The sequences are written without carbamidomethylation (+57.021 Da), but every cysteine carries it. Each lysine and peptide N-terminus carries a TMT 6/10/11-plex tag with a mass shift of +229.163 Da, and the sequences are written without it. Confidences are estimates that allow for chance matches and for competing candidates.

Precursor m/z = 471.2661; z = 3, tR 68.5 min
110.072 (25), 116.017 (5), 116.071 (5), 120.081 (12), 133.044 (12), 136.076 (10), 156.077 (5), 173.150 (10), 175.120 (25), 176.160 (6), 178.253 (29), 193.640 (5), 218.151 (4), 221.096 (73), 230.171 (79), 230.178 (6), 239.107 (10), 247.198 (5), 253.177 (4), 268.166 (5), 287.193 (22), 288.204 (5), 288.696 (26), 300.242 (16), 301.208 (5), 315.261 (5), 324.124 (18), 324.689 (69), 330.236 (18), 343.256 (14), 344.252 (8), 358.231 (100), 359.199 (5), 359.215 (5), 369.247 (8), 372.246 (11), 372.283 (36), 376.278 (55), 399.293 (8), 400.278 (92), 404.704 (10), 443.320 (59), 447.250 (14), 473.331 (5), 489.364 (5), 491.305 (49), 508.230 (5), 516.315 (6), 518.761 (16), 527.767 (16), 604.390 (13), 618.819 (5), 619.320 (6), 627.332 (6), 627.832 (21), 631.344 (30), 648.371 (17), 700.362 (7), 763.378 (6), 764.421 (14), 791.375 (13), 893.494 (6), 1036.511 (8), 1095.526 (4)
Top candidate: RFDCLDK (prob. 99%)
Modifications: only the fixed ones
Chemical formula: C56[13C]8H104N14[15N]2O17S
Calculated mass: 1410.7695 Da
Precursor error: +4.9 ppm
Bonds covered: 5 of 6
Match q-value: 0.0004
Taxon: Desulfitobacterium hafniense
Residues the ladder does not order: F2-D3
Annotated peaks:
  230.17 whole tag
  324.69 b3++
  376.28 y1
  491.31 y2
  631.34 b3-NH3
  648.37 b3
  518.76 b6++
  764.42 y4
  791.38 b4-NH3
  604.39 y3
  120.08 Imm-F
  133.04 Imm-C(cam)
  404.70 b4++
  1036.51 b6
  516.32 b2-NH3
  193.64 b1++

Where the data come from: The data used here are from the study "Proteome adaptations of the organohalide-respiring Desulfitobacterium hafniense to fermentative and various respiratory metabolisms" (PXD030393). Sample organism: Desulfitobacterium hafniense DCB-2. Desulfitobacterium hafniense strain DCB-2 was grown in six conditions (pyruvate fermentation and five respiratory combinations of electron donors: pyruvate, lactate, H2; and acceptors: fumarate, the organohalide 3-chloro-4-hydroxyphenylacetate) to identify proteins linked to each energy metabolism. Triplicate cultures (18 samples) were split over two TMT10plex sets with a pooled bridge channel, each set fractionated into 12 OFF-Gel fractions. Sample conditions: strain: DCB-2; material: cells; extract: OFF-Gel peptide fraction; fraction: 04. enzyme=trypsin. Instrument: Orbitrap Fusion Lumos; fragmentation: HCD.